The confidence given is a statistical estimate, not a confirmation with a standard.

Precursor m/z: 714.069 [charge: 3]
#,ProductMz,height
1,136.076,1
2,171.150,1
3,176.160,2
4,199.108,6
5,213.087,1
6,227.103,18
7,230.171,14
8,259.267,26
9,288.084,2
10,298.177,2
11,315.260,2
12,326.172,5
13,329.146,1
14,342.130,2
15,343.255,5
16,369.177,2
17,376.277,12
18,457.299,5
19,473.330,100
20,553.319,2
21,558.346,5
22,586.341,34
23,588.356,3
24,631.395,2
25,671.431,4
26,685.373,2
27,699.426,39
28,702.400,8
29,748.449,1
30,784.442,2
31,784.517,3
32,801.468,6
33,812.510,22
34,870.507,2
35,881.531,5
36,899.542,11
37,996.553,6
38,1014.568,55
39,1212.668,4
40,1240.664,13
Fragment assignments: 376.277 y1, 473.330 y2, 588.356 y3, 702.400 y4, 801.468 y5, 343.255 b1, 457.299 b2, 586.341 b3, 699.426 b4, 812.510 b5, 899.542 b6, 1014.568 b7, 1240.664 b9, 685.373 y4-NH3, 784.442 y5-NH3, 881.531 b6-H2O, 996.553 b7-H2O, 315.260 a1, 558.346 a3, 671.431 a4, 784.517 a5, 1212.668 a9, 199.108 internal PE-CO, 213.087 internal DP, 227.103 internal PE, 326.172 internal PEV, 329.146 internal VND, 342.130 internal DPE, 230.171 intact tag
Putative IDs:
#1 [TMT6plex]-LNELLSDPEVVNDPK[TMT6plex] [0.99]
Modified residues: a TMT 6/10/11-plex tag on the N-terminus and a TMT 6/10/11-plex tag on K15
Theoretical neutral mass: 2139.1829 Da
Matched intensity: 90%
Bond coverage: 13 of 14
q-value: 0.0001
Protein match: Peptide chain release factor 1 (prfA, P45872)
Residues: 15-29
Protein's organism: Bacillus subtilis

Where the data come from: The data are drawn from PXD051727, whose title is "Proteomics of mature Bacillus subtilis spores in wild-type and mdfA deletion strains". organism=Bacillus subtilis PY79. Experimental condition: strain: PY79; material: mature spores; extract: high pH reversed-phase peptide fraction; fraction: 3. Digestion protease: trypsin. Spectrometer: Orbitrap Fusion.